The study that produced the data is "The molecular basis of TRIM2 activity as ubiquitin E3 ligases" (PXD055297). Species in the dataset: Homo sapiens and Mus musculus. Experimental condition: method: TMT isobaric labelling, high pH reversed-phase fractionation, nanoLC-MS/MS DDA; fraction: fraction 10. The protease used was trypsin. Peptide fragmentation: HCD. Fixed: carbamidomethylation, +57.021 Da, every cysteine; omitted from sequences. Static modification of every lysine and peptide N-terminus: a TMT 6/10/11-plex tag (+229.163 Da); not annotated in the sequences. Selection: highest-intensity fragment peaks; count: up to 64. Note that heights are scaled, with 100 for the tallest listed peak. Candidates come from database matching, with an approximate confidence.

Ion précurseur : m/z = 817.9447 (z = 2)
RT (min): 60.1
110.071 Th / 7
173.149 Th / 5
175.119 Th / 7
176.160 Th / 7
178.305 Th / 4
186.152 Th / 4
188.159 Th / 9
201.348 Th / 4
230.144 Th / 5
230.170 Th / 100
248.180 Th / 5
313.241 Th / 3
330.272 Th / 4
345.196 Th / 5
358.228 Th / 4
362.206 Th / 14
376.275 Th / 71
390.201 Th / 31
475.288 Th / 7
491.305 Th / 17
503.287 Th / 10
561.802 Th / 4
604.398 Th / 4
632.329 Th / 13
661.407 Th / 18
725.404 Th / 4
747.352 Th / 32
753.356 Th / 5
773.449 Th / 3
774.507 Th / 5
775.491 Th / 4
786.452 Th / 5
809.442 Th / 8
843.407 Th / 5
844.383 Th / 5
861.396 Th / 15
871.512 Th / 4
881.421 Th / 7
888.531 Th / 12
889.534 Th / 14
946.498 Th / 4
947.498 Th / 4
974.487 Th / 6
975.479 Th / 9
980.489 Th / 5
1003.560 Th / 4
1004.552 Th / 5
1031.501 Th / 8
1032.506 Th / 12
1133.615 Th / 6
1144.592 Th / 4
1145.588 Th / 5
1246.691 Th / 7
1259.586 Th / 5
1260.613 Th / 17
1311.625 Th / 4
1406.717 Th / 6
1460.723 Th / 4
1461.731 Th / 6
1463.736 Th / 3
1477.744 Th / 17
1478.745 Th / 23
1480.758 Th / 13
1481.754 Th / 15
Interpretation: CLEDNLGIDK
Certainty: confident
Mods: only the fixed ones
Share of listed intensity explained: 57%
Fragment annotation: 230.170 -> cleaved tag, 362.206 -> a1+, 376.275 -> y1+, 390.201 -> b1+, 475.288 -> a2+, 491.305 -> y2+, 503.287 -> b2+, 604.398 -> y3+, 632.329 -> b3+, 661.407 -> y4+, 747.352 -> b4+, 774.507 -> y5+, 809.442 -> precursor-NH3++, 844.383 -> b5-NH3+, 861.396 -> b5+, 871.512 -> y6-NH3+, 888.531 -> y6+, 974.487 -> b6+, 1003.560 -> y7+, 1031.501 -> b7+, 1144.592 -> b8+, 1145.588 -> b8+ isotope